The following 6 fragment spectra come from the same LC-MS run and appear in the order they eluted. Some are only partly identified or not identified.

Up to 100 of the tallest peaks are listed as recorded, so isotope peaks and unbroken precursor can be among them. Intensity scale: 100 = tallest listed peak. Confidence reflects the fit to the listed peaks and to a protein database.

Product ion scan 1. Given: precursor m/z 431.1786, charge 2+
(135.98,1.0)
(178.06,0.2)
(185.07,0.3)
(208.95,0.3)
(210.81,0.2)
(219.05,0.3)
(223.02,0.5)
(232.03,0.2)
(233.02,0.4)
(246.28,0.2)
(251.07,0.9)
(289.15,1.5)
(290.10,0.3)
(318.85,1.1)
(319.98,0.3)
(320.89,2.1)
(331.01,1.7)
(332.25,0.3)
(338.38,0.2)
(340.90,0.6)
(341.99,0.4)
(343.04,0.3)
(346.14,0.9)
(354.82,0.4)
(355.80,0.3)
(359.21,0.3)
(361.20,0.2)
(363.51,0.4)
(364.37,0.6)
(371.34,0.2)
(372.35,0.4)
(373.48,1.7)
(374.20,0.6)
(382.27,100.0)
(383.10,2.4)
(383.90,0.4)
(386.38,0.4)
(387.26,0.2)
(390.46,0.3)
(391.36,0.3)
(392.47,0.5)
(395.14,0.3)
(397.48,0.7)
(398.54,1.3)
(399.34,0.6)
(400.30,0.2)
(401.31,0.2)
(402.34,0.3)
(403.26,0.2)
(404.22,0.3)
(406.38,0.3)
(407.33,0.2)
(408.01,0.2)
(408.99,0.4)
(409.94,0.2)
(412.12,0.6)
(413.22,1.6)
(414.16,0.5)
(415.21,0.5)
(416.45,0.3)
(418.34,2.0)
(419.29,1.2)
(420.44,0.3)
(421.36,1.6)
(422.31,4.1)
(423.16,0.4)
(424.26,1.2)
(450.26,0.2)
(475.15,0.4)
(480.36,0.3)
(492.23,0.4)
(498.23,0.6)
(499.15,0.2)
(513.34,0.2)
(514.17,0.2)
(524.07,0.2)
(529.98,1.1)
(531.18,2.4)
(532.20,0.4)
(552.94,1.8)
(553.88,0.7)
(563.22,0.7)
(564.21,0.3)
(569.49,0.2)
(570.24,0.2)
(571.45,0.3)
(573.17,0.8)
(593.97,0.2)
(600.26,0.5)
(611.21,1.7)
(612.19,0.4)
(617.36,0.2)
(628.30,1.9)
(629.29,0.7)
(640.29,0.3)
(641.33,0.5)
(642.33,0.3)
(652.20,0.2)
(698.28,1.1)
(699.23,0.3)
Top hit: YS(+79.97)LEGGR
Confidence: 65%
Measured neutral mass: 860.343 Da
Peak assignments: 531.18 [y5], 382.27 [parent-H3PO4 2+], 422.31 [parent-H2O 2+]

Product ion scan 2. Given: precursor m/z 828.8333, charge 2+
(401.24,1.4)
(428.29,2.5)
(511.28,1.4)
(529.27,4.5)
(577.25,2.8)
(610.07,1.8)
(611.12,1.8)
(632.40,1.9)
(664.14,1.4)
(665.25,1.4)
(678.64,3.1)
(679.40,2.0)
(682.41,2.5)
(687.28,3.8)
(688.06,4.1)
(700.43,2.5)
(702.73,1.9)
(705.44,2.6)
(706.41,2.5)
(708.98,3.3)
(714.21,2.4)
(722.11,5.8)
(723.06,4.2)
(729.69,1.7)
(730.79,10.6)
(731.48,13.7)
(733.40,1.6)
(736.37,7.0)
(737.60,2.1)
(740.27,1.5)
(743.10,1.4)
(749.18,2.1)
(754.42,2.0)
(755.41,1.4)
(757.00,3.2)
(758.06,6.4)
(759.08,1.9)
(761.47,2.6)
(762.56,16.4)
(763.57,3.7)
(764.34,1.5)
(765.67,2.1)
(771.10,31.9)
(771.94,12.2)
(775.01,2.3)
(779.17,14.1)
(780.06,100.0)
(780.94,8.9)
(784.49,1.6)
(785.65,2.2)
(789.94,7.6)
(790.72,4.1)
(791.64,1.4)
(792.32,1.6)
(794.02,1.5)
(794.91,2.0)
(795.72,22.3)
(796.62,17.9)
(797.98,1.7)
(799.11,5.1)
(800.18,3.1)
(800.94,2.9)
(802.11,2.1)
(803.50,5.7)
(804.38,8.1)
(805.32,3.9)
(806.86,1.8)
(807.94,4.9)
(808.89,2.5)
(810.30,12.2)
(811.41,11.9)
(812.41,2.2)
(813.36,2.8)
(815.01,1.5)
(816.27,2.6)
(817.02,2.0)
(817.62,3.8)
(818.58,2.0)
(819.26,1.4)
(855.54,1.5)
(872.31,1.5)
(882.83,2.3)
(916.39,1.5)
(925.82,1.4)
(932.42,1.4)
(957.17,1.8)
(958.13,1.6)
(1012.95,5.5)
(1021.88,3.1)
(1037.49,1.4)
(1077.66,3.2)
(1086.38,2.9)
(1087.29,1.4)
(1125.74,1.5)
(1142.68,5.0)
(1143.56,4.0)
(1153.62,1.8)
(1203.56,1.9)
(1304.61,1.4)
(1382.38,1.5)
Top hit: NAS(+79.97)TS(+79.97)FQELEDKK
Confidence: 55%
Next best: NAST(+79.97)S(+79.97)FQELEDKK (5%); NAS(+79.97)T(+79.97)SFQELEDKK (5%)
Measured neutral mass: 1655.652 Da
Peak assignments (top candidate): 761.47 [y6], 736.37 [y11 2+], 780.06 [parent-H3PO4 2+]

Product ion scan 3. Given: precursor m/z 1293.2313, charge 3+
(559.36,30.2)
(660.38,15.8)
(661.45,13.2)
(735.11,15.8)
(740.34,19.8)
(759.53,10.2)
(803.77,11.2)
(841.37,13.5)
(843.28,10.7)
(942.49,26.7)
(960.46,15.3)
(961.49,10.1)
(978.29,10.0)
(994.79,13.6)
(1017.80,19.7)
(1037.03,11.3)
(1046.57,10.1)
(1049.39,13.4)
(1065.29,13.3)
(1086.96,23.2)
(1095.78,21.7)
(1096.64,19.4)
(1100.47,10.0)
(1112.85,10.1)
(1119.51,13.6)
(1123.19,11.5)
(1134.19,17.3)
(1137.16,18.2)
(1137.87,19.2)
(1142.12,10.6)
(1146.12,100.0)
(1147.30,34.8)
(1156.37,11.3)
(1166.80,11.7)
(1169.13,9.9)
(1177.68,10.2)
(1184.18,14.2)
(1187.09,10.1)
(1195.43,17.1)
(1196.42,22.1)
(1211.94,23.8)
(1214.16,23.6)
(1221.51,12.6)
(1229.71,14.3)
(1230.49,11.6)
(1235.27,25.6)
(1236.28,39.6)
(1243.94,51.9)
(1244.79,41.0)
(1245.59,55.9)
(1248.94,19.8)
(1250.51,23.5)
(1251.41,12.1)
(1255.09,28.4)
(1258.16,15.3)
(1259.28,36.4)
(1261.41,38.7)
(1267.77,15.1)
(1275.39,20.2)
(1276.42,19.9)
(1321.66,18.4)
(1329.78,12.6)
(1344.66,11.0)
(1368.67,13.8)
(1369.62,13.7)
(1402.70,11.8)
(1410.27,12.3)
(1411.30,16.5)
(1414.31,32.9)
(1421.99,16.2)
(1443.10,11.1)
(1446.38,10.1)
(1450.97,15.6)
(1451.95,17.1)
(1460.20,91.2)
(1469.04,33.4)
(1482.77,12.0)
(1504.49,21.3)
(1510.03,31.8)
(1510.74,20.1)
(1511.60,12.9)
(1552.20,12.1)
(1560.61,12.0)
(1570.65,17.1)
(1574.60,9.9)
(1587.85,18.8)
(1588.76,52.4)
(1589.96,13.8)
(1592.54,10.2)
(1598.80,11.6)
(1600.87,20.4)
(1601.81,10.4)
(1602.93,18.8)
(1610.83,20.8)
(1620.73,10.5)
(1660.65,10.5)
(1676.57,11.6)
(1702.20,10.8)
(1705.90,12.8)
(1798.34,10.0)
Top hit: SATPATDGSATPATDGSVT(+79.97)PATDGSIT(+79.97)PATDGSVTPATDR
Confidence: 30%
Next best: SATPATDGSATPATDGSVTPATDGS(+79.97)IT(+79.97)PATDGSVTPATDR (20%); SATPATDGSATPATDGSVTPATDGSIT(+79.97)PATDGS(+79.97)VTPATDR (5%); SATPATDGSATPATDGSVTPAT(+79.97)DGSIT(+79.97)PATDGSVTPATDR (5%)
Measured neutral mass: 3876.672 Da
Peak assignments (top candidate): 559.36 [y5], 660.38 [y6], 759.53 [y7], 1119.51 [y11], 1146.12 [y22 2+], 1195.43 [y23 2+], 1267.77 [y25 2+], 1411.30 [y28 2+], 1510.03 [y30 2+], 960.46 [b11], 1229.71 [b14], 1587.85 [b18], 841.37 [b10-H2O], 942.49 [b11-H2O], 1344.66 [b15 or b28 2+], 1560.61 [b34-H3PO4 2+ or b33 2+], 961.49 [b11 isotope]

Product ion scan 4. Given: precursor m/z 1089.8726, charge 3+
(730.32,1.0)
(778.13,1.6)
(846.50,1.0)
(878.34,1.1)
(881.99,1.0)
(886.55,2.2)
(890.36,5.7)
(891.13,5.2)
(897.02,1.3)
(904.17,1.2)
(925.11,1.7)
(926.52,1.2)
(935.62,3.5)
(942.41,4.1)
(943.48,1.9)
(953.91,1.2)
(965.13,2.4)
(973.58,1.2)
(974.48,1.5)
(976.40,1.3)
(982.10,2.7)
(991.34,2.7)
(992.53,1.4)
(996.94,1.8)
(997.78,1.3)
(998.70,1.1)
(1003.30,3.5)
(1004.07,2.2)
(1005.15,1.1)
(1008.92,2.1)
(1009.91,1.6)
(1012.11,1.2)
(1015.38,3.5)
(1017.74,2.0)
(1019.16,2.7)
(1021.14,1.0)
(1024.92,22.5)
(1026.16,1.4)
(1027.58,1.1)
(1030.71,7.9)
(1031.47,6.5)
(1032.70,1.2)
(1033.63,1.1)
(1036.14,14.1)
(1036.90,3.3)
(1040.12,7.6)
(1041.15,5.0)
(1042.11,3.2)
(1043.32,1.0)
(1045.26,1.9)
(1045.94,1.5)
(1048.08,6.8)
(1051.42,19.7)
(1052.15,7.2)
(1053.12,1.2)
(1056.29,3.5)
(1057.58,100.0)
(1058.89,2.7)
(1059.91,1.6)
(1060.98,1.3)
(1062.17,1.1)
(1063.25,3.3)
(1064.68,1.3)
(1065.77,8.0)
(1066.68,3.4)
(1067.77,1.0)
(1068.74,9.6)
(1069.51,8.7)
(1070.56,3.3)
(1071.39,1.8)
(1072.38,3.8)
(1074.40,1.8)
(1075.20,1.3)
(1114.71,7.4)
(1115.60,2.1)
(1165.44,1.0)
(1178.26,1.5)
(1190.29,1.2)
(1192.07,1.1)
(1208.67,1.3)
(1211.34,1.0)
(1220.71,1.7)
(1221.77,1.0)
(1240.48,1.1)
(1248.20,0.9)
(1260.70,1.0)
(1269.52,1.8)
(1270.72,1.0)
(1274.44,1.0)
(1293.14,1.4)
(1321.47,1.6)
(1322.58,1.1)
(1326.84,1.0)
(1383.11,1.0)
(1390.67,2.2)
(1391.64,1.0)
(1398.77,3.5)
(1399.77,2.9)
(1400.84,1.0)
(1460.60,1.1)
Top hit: M(+15.99)NQLLSRT(+79.97)PALS(+79.97)PQRPLTTQQPQSGTLK
Confidence: 50%
Next best: M(+15.99)NQLLS(+79.97)RTPALS(+79.97)PQRPLTTQQPQSGTLK (40%)
Organism: Mus musculus; Measured neutral mass: 3266.596 Da
Peak assignments (top candidate): 1398.77 [y13], 1030.71 [y18 2+], 1114.71 [y20 2+], 942.41 [b8-H3PO4], 886.55 [b15-H3PO4 2+], 1065.77 [y20-H3PO4 2+ or y19 2+], 1057.58 [parent-H3PO4 3+], 943.48 [b8-H3PO4 isotope], 1399.77 [y13 isotope]

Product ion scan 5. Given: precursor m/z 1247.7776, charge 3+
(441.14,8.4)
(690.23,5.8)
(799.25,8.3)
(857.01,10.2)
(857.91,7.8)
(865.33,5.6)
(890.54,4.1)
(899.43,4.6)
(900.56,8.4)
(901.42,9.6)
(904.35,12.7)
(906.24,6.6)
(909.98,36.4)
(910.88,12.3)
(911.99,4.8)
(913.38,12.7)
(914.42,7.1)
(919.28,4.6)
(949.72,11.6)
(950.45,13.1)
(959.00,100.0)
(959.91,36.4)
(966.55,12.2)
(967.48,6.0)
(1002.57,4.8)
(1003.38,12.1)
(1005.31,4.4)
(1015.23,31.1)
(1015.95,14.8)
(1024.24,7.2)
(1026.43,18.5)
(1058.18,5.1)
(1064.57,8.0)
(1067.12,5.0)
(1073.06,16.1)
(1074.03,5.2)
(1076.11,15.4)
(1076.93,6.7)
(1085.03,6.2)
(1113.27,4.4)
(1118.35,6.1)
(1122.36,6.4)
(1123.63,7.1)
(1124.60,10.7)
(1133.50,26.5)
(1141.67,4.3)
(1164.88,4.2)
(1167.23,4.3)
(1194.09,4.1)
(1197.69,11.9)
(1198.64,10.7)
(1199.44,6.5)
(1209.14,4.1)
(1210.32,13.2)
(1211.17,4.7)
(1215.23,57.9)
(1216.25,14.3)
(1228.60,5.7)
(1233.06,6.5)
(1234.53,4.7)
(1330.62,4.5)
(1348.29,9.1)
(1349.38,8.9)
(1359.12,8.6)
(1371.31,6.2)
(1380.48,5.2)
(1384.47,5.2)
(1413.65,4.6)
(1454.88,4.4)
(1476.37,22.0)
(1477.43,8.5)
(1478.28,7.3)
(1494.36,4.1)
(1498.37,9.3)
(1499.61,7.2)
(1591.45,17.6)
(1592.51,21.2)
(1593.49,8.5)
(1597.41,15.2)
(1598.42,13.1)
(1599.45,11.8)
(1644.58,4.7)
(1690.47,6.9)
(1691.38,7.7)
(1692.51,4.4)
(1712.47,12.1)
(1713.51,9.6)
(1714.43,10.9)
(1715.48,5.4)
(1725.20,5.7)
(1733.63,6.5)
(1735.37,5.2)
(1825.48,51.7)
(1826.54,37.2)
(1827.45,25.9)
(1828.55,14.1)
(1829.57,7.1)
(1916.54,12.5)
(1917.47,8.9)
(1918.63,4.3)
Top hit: FSEM(+15.99)MDHMGGDEDVDLPEVDGADDDSQDS(+79.97)DDEK
Confidence: 35%
Next best: FSEMM(+15.99)DHMGGDEDVDLPEVDGADDDSQDS(+79.97)DDEK (30%); FSEMMDHM(+15.99)GGDEDVDLPEVDGADDDSQDS(+79.97)DDEK (30%)
Organism: Mus musculus; Measured neutral mass: 3740.311 Da
Peak assignments (top candidate): 1003.38 [y8], 1118.35 [y9], 1348.29 [y11], 1476.37 [y13], 1591.45 [y14], 1690.47 [y15], 1916.54 [y17], 959.00 [y17 2+], 1015.23 [y18 2+], 1073.06 [y19 2+], 1330.62 [y24 2+], 1359.12 [y25 2+], 1498.37 [b13], 1597.41 [b14], 799.25 [b14 2+], 1712.47 [b15], 857.01 [b15 2+], 1825.48 [b16], 913.38 [b16 2+], 1026.43 [b18 2+], 1076.11 [b19 2+], 1133.50 [b20 2+], 1197.69 [b22 2+], 1413.65 [b26 2+], 1733.63 [b31 2+], 690.23 [y6-H3PO4], 1592.51 [y15-H3PO4], 901.42 [y16-H2O 2+], 949.72 [y17-H2O 2+], 966.55 [y18-H3PO4 2+], 904.35 [b16-H2O 2+], 1124.60 [b20-H2O 2+], 909.98 [y17-H3PO4 2+ or y16 2+], 1215.23 [parent-H3PO4 3+], 1349.38 [y11 isotope], 1593.49 [y15-H3PO4 isotope], 1598.42 [b14 isotope], 1691.38 [y15 isotope], 1713.51 [b15 isotope], 1826.54 [b16 isotope], 1917.47 [y17 isotope]

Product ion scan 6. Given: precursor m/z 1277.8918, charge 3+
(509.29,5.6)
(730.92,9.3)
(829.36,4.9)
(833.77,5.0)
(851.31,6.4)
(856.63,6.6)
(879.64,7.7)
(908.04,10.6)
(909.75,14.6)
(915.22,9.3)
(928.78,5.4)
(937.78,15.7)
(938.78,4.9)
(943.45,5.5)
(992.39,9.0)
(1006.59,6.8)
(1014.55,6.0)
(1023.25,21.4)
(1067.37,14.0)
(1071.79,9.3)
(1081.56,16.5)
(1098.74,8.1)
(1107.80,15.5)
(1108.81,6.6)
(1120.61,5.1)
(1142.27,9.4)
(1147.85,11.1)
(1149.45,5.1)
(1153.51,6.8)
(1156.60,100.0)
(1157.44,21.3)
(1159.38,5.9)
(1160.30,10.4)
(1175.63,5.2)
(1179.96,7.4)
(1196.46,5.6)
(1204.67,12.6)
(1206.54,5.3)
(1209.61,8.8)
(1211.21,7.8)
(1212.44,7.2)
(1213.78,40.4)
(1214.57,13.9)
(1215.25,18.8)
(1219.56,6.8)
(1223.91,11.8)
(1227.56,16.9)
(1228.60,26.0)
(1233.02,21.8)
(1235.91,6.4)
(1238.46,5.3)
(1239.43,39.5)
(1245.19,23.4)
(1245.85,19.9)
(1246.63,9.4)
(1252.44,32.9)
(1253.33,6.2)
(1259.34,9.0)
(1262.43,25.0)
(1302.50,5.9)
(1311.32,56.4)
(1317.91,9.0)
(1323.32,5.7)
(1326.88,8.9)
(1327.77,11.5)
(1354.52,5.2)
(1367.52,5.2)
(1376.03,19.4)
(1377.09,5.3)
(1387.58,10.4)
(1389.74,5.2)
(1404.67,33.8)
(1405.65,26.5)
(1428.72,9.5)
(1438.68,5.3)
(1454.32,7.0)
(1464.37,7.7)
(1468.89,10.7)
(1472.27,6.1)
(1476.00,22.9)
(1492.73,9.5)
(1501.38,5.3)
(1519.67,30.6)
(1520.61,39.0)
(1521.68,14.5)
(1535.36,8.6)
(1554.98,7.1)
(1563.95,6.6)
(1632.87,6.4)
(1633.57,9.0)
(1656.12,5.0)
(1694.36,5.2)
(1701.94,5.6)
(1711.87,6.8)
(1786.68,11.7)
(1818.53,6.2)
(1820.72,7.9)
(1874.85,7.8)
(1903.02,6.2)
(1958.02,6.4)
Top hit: none found
Measured neutral mass: 3830.654 Da

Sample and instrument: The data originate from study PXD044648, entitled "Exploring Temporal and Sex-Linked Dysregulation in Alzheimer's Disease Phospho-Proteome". The material is from Mus musculus. Global hippocampal phosphoproteome profiling of the 5XFAD familial Alzheimer's disease mouse model versus wild-type mice across three ages (three, six and nine months) with equal numbers of males and females. These runs belong to the nine-month time point. Sample conditions: material: hippocampus; time: 9 months of age; extract: TiO2-enriched phosphopeptides. enzyme=trypsin. Spectra were acquired by CID fragmentation; the instrument was LTQ Orbitrap Elite. Fragment tolerance: 0.5 m/z.